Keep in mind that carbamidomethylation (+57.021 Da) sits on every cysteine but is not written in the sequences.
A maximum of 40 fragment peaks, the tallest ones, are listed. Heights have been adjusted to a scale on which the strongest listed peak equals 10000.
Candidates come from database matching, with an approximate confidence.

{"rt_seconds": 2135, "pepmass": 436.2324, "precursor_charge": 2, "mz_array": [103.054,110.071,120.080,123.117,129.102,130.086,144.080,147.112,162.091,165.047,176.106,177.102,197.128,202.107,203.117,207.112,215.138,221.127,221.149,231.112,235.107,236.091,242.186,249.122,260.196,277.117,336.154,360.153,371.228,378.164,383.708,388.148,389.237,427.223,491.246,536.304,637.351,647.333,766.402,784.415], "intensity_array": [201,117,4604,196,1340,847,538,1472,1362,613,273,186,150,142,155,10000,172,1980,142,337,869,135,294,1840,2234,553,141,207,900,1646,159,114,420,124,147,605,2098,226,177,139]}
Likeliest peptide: SFTFELK
Certainty: 0.99
Elemental formula: C42H62N8O12
Error: +1.8 ppm
Matched intensity: 88%
Residues the ladder does not order: none
Fragment assignments: 207.112 = a2, 120.080 = F immonium, 260.196 = y2, 637.351 = y5, 221.127 = int. FT-CO, 249.122 = int. FT, 378.164 = int. TFE, 147.112 = y1, 129.102 = y1-H2O, 371.228 = y3-H2O, 235.107 = b2, 130.086 = y1-NH3, 536.304 = y4, 277.117 = int. FE, 389.237 = y3, 231.112 = int. FT-H2O, 242.186 = y2-H2O, 360.153 = int. TFE-H2O, 766.402 = y6-H2O, 383.708 = y6-H2O 2+, 491.246 = int. TFEL, 336.154 = b3, 784.415 = y6, 427.223 = p-H2O 2+

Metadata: Source species: Saccharomycopsis capsularis. For digestion, trypsin was used. These are HCD spectra acquired on Q Exactive.